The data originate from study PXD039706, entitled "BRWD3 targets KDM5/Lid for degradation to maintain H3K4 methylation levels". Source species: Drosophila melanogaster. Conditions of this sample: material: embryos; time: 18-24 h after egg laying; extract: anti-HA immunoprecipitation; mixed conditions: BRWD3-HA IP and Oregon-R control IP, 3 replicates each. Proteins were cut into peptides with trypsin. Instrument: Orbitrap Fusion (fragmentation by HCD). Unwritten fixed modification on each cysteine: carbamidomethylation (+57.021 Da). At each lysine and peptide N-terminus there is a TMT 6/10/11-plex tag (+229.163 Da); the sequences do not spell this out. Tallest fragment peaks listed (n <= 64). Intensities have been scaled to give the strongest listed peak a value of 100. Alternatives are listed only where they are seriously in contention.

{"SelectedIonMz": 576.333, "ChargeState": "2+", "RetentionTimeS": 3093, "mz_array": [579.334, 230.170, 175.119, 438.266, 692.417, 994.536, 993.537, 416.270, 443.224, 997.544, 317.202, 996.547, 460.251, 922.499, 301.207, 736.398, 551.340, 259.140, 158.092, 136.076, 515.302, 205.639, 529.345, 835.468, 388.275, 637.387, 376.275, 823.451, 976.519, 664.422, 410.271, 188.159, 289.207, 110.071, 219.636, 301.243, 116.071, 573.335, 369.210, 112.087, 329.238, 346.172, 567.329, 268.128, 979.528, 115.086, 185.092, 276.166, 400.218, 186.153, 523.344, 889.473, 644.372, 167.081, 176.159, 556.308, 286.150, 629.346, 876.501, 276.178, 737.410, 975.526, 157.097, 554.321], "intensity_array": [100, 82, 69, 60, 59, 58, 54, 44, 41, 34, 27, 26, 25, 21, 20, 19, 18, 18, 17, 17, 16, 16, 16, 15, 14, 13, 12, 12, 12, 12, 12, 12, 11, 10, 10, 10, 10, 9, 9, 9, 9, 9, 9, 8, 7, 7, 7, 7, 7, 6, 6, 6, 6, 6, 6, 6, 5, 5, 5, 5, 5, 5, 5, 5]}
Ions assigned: {"112.087": "imm R-NH3", "136.076": "imm Y", "157.097": "internal PS-CO", "158.092": "y1-NH3", "167.081": "internal PS-H2O", "175.119": "y1", "185.092": "internal PS", "230.170": "cleaved tag", "259.140": "y2-NH3", "276.166": "y2", "289.207": "a1", "317.202": "b1", "346.172": "y3-NH3", "388.275": "a2", "416.270": "b2", "443.224": "y4-NH3", "460.251": "y4", "551.340": "a3", "556.308": "y5-NH3", "567.329": "precursor-H2O²⁺", "573.335": "y5", "579.334": "b3", "664.422": "a4", "692.417": "b4", "736.398": "y6", "835.468": "y7", "876.501": "b6"}
Plausible peptides:
1) SVYLPSTR 0.99
Mods: only the fixed ones
Monoisotopic mass: 1150.6549 Da
Matched intensity: 55%
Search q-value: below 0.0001
From protein: LD30155p (lost, Q9VN21)
Protein positions: 107-114
Species: Drosophila melanogaster
Measured neutral mass: 1150.651 Da